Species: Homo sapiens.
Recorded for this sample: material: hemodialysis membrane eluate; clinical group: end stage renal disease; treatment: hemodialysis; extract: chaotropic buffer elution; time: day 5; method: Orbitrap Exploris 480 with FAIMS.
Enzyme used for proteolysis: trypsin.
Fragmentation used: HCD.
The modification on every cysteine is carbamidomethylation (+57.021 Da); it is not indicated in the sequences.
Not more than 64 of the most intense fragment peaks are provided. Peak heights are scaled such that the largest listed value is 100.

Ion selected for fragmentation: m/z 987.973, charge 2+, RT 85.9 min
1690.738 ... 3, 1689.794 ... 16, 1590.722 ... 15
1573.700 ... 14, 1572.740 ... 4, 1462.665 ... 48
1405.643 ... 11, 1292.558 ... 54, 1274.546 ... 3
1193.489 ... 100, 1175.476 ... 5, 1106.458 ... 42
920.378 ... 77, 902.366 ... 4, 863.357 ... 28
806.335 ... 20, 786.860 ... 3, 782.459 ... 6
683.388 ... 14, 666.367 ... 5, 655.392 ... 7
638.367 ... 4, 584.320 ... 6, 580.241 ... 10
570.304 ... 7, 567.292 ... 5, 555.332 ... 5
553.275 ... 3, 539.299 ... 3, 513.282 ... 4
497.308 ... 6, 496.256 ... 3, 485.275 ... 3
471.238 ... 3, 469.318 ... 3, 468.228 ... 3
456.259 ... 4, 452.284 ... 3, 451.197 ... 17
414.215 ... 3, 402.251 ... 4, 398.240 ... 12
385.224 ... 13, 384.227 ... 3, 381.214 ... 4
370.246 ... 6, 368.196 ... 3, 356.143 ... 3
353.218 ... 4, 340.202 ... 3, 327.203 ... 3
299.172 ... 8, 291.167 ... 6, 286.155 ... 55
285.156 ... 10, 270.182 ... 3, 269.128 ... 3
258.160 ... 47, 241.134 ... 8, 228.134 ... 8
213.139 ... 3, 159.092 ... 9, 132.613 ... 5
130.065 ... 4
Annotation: 291.167 is y3, 451.197 is y4, 580.241 is y5, 806.335 is y7, 863.357 is y8, 920.378 is y9, 1106.458 is y10, 1193.489 is y11, 1292.558 is y12, 1405.643 is y13, 1462.665 is y14, 1590.722 is y15, 1689.794 is y16, 286.155 is b2, 385.224 is b3, 513.282 is b4, 570.304 is b5, 683.388 is b6, 782.459 is b7, 902.366 is y9-H2O, 1175.476 is y11-H2O, 1274.546 is y12-H2O, 1573.700 is y15-NH3, 786.860 is y15-H2O 2+, 496.256 is b4-NH3, 553.275 is b5-NH3, 666.367 is b6-NH3, 258.160 is a2, 655.392 is a6, 228.134 is internal VQ, 270.182 is internal GLV, 285.156 is internal VQG, 299.172 is internal QGL, 327.203 is internal VVQ, 356.143 is internal PEE, 384.227 is internal VVQG, 398.240 is internal VQGL, 159.092 is immonium W
Proposed sequence: WVVQGLVSWGGPEECGSK, probability 99%
Theoretical neutral mass: 1973.9305 Da | Bond coverage: 13 of 17 | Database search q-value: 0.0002 | Protein: Isoform 2 of Mannan-binding lectin serine protease 1 (MASP1, P48740-2)